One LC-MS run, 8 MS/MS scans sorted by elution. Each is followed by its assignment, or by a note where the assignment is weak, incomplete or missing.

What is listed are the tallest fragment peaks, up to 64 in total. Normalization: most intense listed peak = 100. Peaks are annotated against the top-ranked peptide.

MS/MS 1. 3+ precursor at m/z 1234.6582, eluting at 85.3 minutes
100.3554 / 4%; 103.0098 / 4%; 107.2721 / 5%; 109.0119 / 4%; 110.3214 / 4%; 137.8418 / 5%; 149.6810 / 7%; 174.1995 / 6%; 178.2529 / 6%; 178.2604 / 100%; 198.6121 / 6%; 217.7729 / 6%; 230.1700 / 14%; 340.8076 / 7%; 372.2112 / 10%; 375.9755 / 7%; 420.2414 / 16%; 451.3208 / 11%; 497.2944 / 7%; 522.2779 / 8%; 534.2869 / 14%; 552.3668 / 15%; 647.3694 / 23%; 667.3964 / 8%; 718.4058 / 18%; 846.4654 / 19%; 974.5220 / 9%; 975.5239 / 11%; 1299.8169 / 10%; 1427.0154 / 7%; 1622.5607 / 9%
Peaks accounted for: y1 at 451.3208, y2 at 552.3668, y3 at 667.3964, y6 at 1299.8169, b1 at 420.2414, b2 at 534.2869, b3 at 647.3694, b4 at 718.4058, b5 at 846.4654, b6 at 974.5220, b6 M+1 at 975.5239
Proposed sequence: [+304.2071]-DNLAQQSFNMEQANYTIQSLK[+304.2071]DTK[+304.2071] at M+2
Estimated probability: 0.85
Could also be: none of these, probability 0.15
Share of listed intensity explained: 41% | Precursor neutral mass: 3700.953 Da (M+2 peak)

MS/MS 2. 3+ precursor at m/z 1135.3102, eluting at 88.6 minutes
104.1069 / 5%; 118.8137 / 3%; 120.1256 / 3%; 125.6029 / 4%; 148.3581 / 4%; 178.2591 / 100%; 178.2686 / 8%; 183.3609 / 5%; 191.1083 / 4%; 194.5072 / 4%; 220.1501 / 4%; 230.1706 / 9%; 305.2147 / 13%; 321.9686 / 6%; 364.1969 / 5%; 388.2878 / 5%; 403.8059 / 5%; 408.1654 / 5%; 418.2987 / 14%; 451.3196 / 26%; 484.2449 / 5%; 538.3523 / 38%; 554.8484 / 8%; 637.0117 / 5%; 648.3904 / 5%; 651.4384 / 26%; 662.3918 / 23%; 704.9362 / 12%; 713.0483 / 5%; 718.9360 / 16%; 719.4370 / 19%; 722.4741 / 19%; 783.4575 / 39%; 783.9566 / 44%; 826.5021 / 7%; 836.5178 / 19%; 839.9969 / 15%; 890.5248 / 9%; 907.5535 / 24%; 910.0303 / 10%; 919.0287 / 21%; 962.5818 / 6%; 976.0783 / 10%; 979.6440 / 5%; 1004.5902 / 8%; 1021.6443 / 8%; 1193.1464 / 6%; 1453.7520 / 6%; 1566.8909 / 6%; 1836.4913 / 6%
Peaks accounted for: y1 at 451.3196, y2 at 538.3523, y3 at 651.4384, y4 at 722.4741, y5 at 836.5178, y6 at 907.5535, y11 at 1453.7520, b1 at 418.2987, b3 at 979.6440, b4++ at 554.8484, b7++ at 662.3918, b8++ at 718.9360, b9++ at 783.4575, b10++ at 839.9969, b11++ at 890.5248, b12++ at 919.0287, b12-H2O++ at 910.0303, whole tag at 305.2147, b8++ M+1 at 719.4370, b9++ M+1 at 783.9566
Proposed sequence: [+304.2071]-IK[+304.2071]EEGTGIELTGIGSC[+57.0215]EIANALSK[+304.2071] at M+1
Estimated probability: 0.99
Share of listed intensity explained: 59% | Precursor neutral mass: 3402.909 Da (M+1 peak)

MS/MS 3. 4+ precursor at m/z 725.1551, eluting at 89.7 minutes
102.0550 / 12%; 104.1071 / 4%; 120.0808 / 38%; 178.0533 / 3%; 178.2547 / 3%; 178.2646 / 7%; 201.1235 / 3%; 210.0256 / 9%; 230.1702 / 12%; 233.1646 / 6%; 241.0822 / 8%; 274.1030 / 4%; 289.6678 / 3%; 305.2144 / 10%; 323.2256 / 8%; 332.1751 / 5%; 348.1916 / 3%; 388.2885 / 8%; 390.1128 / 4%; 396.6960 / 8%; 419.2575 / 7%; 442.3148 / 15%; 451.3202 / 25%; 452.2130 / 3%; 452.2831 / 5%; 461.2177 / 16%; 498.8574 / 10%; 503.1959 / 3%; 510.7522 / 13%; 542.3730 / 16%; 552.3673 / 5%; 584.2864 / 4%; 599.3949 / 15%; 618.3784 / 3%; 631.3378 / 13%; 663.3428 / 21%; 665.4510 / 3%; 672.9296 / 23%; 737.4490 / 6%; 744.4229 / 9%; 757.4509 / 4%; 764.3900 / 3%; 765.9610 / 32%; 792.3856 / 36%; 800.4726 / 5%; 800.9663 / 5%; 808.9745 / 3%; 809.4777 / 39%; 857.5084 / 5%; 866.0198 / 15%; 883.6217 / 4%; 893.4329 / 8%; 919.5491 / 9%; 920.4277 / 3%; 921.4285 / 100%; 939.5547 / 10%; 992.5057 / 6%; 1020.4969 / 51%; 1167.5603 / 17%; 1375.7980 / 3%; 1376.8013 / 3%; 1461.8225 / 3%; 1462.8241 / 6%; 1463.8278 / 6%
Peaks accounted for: y1 at 451.3202, y2 at 883.6217, y2++ at 442.3148, y3++ at 498.8574, y4++ at 542.3730, y5++ at 599.3949, y6++ at 672.9296, y7++ at 737.4490, y8++ at 765.9610, y9++ at 809.4777, y10++ at 866.0198, y11++ at 939.5547, b1 at 452.2831, b4 at 663.3428, b5 at 792.3856, b6 at 921.4285, b7 at 1020.4969, b8 at 1167.5603, y8-NH3++ at 757.4509, y9-H2O++ at 800.4726, y9-NH3++ at 800.9663, y10-NH3++ at 857.5084, a5 at 764.3900, a6 at 893.4329, a7 at 992.5057, internal-LS at 201.1235, internal-SGE at 274.1030, internal-FLS at 348.1916, imm(E) at 102.0550, imm(F) at 120.0808, whole tag at 305.2144
Proposed sequence: [+304.2071]-FD[-18.0106]GGEEVFLSGEFNSLK[+304.2071]K[+304.2071]
Estimated probability: 0.85
Could also be: none of these, probability 0.15
Share of listed intensity explained: 73% | Precursor neutral mass: 2896.591 Da

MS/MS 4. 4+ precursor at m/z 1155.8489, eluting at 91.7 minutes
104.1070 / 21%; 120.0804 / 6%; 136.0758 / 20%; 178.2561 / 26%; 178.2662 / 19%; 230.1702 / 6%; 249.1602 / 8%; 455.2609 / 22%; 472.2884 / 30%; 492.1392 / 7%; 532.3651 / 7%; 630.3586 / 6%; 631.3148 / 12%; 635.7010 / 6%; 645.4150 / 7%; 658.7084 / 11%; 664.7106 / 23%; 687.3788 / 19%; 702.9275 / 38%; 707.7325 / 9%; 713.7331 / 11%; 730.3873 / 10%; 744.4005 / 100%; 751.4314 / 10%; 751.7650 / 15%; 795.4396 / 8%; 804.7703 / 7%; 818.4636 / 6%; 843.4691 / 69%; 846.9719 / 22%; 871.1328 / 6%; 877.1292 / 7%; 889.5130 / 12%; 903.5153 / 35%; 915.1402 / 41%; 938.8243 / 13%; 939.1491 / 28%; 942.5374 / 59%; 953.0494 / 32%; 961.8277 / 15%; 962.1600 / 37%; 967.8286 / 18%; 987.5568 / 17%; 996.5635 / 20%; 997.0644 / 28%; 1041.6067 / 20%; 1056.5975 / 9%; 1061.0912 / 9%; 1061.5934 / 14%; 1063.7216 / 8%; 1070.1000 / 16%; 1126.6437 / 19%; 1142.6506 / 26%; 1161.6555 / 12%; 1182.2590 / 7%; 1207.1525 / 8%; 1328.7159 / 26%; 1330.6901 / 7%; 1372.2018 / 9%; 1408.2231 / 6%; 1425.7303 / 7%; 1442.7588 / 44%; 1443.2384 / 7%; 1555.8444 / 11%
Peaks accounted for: y4 at 472.2884, y6 at 630.3586, y7 at 687.3788, y8 at 744.4005, y9 at 843.4691, y10 at 942.5374, y11 at 1041.6067, y12 at 1142.6506, y14 at 1328.7159, y15 at 1442.7588, y16 at 1555.8444, b4 at 1063.7216, b4++ at 532.3651, b6++ at 645.4150, b7++ at 702.9275, b9++ at 818.4636, b10++ at 846.9719, b11++ at 903.5153, b12++ at 953.0494, b12+++ at 635.7010, b13++ at 996.5635, b13+++ at 664.7106, b14++ at 1070.1000, b14+++ at 713.7331, b15++ at 1126.6437, b15+++ at 751.4314, b16+++ at 804.7703, b19++ at 1372.2018, b19+++ at 915.1402, b20+++ at 938.8243, b21+++ at 967.8286, b32+++ at 1330.6901, y4-NH3 at 455.2609, y15-NH3 at 1425.7303, b13-H2O++ at 987.5568, b14-H2O++ at 1061.0912, b14-NH3++ at 1061.5934, internal-C[+57.0215]SED at 492.1392, imm(F) at 120.0804, imm(Y) at 136.0758, b15+++ M+1 at 751.7650, b13++ M+1 at 997.0644
Proposed sequence: [+304.2071]-RLGK[+304.2071]PEDC[+57.0215]AGIVSFLC[+57.0215]SEDASYINGETVVVGGGTPSRL at M+1
Estimated probability: 0.95
Share of listed intensity explained: 76% | Precursor neutral mass: 4619.366 Da (M+1 peak)

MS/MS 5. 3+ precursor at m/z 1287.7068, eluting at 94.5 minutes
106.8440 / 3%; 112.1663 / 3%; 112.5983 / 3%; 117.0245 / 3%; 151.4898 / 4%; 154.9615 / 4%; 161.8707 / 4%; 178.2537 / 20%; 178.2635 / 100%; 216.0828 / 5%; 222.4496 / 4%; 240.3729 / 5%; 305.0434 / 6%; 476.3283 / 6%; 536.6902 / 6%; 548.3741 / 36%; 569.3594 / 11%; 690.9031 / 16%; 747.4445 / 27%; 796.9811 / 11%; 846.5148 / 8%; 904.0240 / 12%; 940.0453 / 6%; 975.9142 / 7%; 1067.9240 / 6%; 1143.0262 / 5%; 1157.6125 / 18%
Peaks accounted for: y2 at 548.3741, y7 at 1157.6125, b3++ at 476.3283, b5++ at 569.3594, b7++ at 690.9031, b8++ at 747.4445, b9++ at 796.9811, b10++ at 846.5148, b11++ at 904.0240
Proposed sequence: [+304.2071]-IK[+304.2071]TADQDLVVDAGQPLTMVVPYDAYPK[+304.2071] at M+1
Estimated probability: 0.45
Could also be: [+304.2071]-IK[+304.2071]TADQDLVVDAGQ[+0.9840]PLTMVVPYDAYPK[+304.2071], probability 0.40
Deamidation and a 13C precursor both add about 1 Da.
Precursor neutral mass: 3860.099 Da (M+1 peak)

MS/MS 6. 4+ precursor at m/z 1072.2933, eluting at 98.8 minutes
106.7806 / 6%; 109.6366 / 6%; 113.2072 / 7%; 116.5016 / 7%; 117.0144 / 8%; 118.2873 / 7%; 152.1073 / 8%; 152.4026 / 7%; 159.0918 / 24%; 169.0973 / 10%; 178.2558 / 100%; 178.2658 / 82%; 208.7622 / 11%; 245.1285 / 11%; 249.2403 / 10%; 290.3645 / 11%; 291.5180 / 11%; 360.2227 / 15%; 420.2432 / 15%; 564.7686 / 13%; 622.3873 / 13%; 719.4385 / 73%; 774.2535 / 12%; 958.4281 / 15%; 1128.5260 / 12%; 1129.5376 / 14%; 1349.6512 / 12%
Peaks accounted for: y4 at 622.3873, y5 at 719.4385, y5++ at 360.2227, b1 at 420.2432, b5 at 958.4281, b7 at 1128.5260, imm(W) at 159.0918, b7 M+1 at 1129.5376
Proposed sequence: [+304.2071]-DTYC[+57.0215]NLGWTLLATDADGDGRHDLVISSPFAPGGGK[+304.2071] at M+1
Estimated probability: 0.60
Could also be: none of these, probability 0.40
Precursor neutral mass: 4285.144 Da (M+1 peak)

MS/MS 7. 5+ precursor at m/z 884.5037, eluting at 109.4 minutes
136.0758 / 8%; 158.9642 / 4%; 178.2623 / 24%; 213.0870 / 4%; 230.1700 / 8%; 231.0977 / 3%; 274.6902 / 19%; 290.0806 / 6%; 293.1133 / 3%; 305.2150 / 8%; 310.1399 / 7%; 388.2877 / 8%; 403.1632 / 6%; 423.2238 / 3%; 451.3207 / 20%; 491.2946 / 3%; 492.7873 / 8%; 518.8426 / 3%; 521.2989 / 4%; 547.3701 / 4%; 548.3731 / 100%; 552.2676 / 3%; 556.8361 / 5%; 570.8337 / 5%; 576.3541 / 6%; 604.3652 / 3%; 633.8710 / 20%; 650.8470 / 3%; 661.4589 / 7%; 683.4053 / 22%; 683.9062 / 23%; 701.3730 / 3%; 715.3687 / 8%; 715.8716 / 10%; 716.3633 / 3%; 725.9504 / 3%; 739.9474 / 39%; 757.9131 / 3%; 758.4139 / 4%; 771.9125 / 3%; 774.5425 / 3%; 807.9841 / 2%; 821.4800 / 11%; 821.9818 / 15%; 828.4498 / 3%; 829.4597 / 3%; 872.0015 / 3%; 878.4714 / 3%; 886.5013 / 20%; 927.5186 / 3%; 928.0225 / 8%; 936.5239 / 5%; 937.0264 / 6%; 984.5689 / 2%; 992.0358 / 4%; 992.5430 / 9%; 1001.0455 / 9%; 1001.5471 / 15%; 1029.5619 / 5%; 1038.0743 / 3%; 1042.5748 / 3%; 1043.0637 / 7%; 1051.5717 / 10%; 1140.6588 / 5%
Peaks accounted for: y1 at 451.3207, y2 at 548.3731, y2++ at 274.6902, y3 at 661.4589, y4 at 774.5425, b1 at 491.2946, b3++ at 518.8426, b4++ at 576.3541, b5++ at 633.8710, b6++ at 683.4053, b7++ at 739.9474, b8++ at 821.4800, b10++ at 936.5239, b11++ at 1001.0455, b12++ at 1051.5717, b10-H2O++ at 927.5186, b11-H2O++ at 992.0358, b12-NH3++ at 1043.0637, internal-PD at 213.0870, internal-ET at 231.0977, internal-C[+57.0215]E at 290.0806, internal-YE at 293.1133, internal-PPD at 310.1399, internal-C[+57.0215]EL at 403.1632, internal-PPDL at 423.2238, internal-PPDLE at 552.2676, internal-PPDLEK[+304.2071] at 984.5689, imm(Y) at 136.0758, whole tag at 305.2150, b6++ M+1 at 683.9062, b8++ M+1 at 821.9818, b10-H2O++ M+1 at 928.0225, b10++ M+1 at 937.0264, b11-H2O++ M+1 at 992.5430, b11++ M+1 at 1001.5471
Proposed sequence: [+304.2071]-WLK[+304.2071]DDVLYETETPPDLEK[+304.2071]GVC[+57.0215]ELLIPK[+304.2071] at M+1
Estimated probability: 0.99
Share of listed intensity explained: 72% | Precursor neutral mass: 4417.482 Da (M+1 peak)

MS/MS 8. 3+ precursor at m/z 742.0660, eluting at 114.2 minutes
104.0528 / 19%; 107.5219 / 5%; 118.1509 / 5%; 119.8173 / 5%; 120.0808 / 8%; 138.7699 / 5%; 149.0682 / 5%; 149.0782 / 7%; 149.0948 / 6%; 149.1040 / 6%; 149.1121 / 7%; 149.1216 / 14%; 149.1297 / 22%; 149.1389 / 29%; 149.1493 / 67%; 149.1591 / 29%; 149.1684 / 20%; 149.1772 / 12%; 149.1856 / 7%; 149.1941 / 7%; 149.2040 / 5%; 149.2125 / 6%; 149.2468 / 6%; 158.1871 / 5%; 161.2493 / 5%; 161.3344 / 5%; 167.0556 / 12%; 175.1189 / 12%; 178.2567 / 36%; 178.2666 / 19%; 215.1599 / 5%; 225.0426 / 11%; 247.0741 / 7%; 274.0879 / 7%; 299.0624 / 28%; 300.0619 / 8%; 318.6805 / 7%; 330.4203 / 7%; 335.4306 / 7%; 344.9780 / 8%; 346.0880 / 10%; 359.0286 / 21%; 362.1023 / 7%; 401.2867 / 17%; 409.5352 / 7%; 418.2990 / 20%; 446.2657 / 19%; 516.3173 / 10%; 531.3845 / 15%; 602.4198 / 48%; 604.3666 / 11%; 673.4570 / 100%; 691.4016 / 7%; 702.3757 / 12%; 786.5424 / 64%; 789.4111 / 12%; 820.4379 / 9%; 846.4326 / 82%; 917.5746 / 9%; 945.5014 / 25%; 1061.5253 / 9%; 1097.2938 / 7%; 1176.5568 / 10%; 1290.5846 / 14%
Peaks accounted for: y1 at 175.1189, y3 at 401.2867, y4 at 516.3173, y6 at 702.3757, y7 at 789.4111, y8 at 846.4326, y9 at 945.5014, y12 at 1290.5846, b1 at 418.2990, b2 at 531.3845, b3 at 602.4198, b4 at 673.4570, b5 at 786.5424, internal-DDD at 346.0880, imm(M) at 104.0528
Proposed sequence: [+304.2071]-LLAALM[+15.9949]DDDVGSGEDLLR at M+1
Estimated probability: 0.90
Share of listed intensity explained: 44% | Precursor neutral mass: 2223.176 Da (M+1 peak)

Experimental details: The sample under study is from Mus musculus. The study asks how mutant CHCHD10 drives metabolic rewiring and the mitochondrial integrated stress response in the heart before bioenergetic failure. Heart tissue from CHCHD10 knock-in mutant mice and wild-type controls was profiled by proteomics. Sample details: material: heart. enzyme=trypsin. Spectra were acquired by HCD fragmentation; the instrument was Orbitrap Fusion Lumos.